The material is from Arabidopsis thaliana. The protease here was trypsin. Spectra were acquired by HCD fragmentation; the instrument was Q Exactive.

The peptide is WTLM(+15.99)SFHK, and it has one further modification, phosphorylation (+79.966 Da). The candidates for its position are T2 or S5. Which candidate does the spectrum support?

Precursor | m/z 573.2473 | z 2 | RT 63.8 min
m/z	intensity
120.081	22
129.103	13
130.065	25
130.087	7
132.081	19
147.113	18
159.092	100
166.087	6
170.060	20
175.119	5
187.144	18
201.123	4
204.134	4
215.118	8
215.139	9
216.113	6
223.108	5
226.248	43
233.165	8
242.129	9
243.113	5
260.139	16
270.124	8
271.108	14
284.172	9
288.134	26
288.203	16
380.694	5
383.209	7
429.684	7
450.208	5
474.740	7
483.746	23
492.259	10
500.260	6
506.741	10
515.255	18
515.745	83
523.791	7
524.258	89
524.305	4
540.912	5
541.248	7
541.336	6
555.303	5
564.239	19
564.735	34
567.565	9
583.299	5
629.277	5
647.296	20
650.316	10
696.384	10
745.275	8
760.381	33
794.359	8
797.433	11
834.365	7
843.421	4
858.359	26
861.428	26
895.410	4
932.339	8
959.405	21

Judged by b2 at 288.134, y5 at 745.275 and y6 at 858.359, the fit is to S5 and not to T2. Modification site S5, peptide WTLM(+15.99)S(+79.97)FHK.

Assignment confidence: 0.99
Marked peaks: imm(W) (159.09); precursor-H3PO4^2+ (524.26); precursor-NH3^2+ (564.74); y6-H3PO4 (760.38); y6 (858.36); b2 (288.13); y7-H3PO4 (861.43); imm(F) (120.08); y7 (959.41); y5-H3PO4 (647.30); precursor-H2O^2+ (564.24); y1 (147.11); int TL-CO (187.14); a2 (260.14); y1-H2O (129.10); y2 (284.17); int TL (215.14); y6-CH4SO (794.36); y5 (745.28); b2-H2O (270.12); precursor-CH4SO^2+ (541.25); b3-H2O (383.21); y1-NH3 (130.09); y6^2+ (429.68); y4-H3PO4 (500.26); y6-H3PO4^2+ (380.69); y7-CH4SO (895.41)